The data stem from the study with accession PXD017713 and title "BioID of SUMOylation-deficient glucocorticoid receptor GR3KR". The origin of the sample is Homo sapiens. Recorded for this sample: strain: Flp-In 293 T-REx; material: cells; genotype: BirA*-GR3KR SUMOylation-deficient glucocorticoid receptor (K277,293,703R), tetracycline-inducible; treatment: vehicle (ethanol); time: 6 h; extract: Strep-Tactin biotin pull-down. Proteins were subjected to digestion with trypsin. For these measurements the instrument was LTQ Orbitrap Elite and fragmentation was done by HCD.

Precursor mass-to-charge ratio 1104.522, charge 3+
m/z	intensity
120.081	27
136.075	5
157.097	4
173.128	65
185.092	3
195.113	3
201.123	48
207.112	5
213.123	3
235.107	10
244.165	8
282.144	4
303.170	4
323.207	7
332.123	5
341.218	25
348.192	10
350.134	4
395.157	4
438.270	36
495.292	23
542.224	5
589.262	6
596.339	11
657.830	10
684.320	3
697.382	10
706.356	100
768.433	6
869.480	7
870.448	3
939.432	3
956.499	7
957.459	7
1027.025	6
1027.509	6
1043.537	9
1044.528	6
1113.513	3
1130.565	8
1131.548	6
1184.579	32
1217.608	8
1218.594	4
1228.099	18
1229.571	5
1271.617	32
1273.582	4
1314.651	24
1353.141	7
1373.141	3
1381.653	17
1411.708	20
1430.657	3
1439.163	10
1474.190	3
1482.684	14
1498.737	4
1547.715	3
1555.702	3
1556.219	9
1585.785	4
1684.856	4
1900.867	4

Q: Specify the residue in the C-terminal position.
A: Lysine, K.

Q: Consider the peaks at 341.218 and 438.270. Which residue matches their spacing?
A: The step is 97.052; proline (P) has residue mass 97.053 and matches it.

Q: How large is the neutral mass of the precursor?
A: With 1.00728 as the proton mass, (m/z − 1.00728) × 3 = 3310.544 Da.

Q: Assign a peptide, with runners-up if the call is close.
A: TVFSN[Deamidated]GYSSPSMRPDVSSPPSSSSTATTGPPPK, secure

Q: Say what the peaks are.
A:
120.081,immonium F
136.075,immonium Y
157.097,SP-CO internal
173.128,a2
185.092,SP internal
195.113,PP internal
201.123,b2
207.112,FS-CO internal
235.107,FS internal
244.165,y2
282.144,SPP internal
323.207,y3-H2O
332.123,FSN[Deamidated]-H2O internal
341.218,y3
348.192,b3
350.134,FSN[Deamidated] internal
395.157,GYSS internal
438.270,y4
495.292,y5
589.262,b6-H2O
596.339,y6
657.830,y14²⁺
697.382,y7
706.356,y15²⁺
768.433,y8
869.480,y9
956.499,y10
1027.025,y21²⁺
1043.537,y11
1130.565,y12
1184.579,y24²⁺
1217.608,y13
1228.099,y25²⁺
1271.617,y26²⁺
1314.651,y14
1353.141,y27²⁺
1373.141,y28-NH3²⁺
1381.653,y28²⁺
1411.708,y15
1430.657,y29-NH3²⁺
1439.163,y29²⁺
1482.684,y30²⁺
1498.737,y16
1547.715,y31-NH3²⁺
1556.219,y31²⁺
1585.785,y17
1684.856,y18

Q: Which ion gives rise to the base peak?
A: Peak m/z 706.356 -> y15²⁺: the last 15 residues (PPSSSSTATTGPPPK), charge 2+.